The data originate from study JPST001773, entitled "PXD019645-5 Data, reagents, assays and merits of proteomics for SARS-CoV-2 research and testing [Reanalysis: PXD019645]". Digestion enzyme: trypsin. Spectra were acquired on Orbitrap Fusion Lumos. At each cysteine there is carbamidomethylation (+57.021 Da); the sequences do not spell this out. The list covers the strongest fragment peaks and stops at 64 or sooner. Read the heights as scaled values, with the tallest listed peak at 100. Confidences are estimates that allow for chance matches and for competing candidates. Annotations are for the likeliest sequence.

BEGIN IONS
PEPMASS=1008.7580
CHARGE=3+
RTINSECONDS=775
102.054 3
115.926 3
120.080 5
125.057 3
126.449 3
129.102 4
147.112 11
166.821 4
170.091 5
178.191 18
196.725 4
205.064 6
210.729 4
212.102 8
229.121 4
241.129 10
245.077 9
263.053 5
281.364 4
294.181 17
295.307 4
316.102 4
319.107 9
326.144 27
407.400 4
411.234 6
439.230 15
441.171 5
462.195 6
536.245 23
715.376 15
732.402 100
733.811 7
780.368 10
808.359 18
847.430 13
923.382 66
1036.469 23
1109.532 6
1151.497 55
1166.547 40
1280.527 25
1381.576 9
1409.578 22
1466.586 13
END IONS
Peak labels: y1 +K 147.112, y2 +F 294.181, y6 732.402, y7 +D 847.430, y9 +DF 1109.532, y10 +G 1166.547, b4 536.245, b7 +SGQ 808.359, b8 +D 923.382, b8²⁺ 462.195, b9 +L 1036.469, b10 +D 1151.497, b11 +E 1280.527, b12 +E 1409.578, b13²⁺ +G 733.811, y1-H2O 129.102, y6-NH3 715.376, b2-NH3 241.129, a7 780.368, a12 1381.576, int. M[Oxidation]G 205.064, int. PN 212.102, int. DE 245.077, int. NM[Oxidation]G 319.107, int. PNN 326.144, int. PNNI 439.230, int. DPNN 441.171, E immonium 102.054, F immonium 120.080
Proposed peptide: TRYDSGQDLDEEGMNM[Oxidation]GDFDPNNIFK [50%] or TRYDSGQDLDEEGM[Oxidation]NMGDFDPNNIFK [45%]
Too few site-determining ions to place the modification firmly.
Precursor neutral mass: 3023.252 Da